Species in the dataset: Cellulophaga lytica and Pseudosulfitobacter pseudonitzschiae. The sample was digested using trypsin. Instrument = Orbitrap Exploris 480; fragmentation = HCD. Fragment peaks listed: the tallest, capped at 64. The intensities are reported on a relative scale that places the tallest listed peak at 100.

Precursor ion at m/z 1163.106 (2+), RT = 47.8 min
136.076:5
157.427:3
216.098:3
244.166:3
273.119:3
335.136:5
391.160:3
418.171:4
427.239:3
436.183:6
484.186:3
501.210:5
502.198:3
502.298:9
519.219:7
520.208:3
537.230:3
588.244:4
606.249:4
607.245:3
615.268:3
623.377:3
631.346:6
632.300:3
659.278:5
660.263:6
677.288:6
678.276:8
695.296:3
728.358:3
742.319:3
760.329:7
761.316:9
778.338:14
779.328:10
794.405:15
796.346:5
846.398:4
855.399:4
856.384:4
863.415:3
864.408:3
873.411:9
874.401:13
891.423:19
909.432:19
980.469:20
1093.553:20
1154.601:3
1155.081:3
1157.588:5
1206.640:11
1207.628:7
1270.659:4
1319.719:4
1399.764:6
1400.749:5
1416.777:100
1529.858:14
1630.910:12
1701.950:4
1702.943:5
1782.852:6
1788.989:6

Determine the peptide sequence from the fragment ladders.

Charge 2+ and m/z 1163.106 put the neutral mass of the precursor at 2324.197 Da.

y ladder from the C-terminus, baseline water + proton = 19.018:
y? 502.298: +483.280 = a gap that this step does not resolve
y? 631.346: +129.048 = E
y? 794.405: +163.059 = Y
y? 980.469: +186.064 = possibly W, or A + D, or E + G (order not shown)
y? 1093.553: +113.084 = L/I
y? 1206.640: +113.087 = L/I
y? 1319.719: +113.079 = L/I
y? 1529.858: +210.139 = possibly L/I + P (order not shown)
y? 1630.910: +101.052 = T
y? 1701.950: +71.040 = A
y? 1788.989: +87.039 = S
From the end of the y ladder to the whole peptide (MH+): 536.22 = a gap that this step does not resolve

Take a proton (1.007) as the start and read the b series from the N-terminus:
b? 335.136: +334.129 = a gap that this step does not resolve
b? 436.183: +101.047 = T
b? 537.230: +101.047 = T
b? 695.296: +158.066 = possibly A + S, or G + T (order not shown)
b? 796.346: +101.050 = T
b? 909.432: +113.086 = L/I
b? 1416.777: +507.345 = a gap that this step does not resolve

b 909.432 plus y 1319.719 differs from the neutral mass plus two protons by 97.06 = P
b 1416.777 plus y 980.469 differs from the neutral mass plus two protons by 71.03 = A
b 1416.777 plus y 794.405 differs from the neutral mass plus two protons by 115.03 = D

These steps get as far as <334.129>TTSATLPLLLADYE<483.280>, leaving the gaps open. I and L are not distinguished.

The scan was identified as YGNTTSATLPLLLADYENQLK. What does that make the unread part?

334.129 Da is YGN, whose residues add up to 334.128.
483.280 Da is NQLK, whose residues add up to 483.281.
The whole peptide comes to 2324.190 Da, against 2324.197 measured.

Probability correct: 0.99
Matched peaks: 502.298 (y4+); 631.346 (y5+); 794.405 (y6+); 980.469 (y8+); 1093.553 (y9+); 1206.640 (y10+); 1319.719 (y11+); 1529.858 (y13+); 1630.910 (y14+); 1701.950 (y15+); 1788.989 (y16+); 335.136 (b3+); 436.183 (b4+); 537.230 (b5+); 695.296 (b7+); 796.346 (b8+); 909.432 (b9+); 1416.777 (b14+); 418.171 (b4-H2O+); 519.219 (b5-H2O+); 520.208 (b5-NH3+); 606.249 (b6-H2O+); 677.288 (b7-H2O+); 678.276 (b7-NH3+); 778.338 (b8-H2O+); 779.328 (b8-NH3+); 891.423 (b9-H2O+); 1399.764 (b14-NH3+); 1154.601 (prec-NH3++); 216.098 (int(NT)); 273.119 (int(GNT)); 623.377 (int(PLLLAD)); 136.076 (imm(Y)); 1702.943 (y15+ isotope)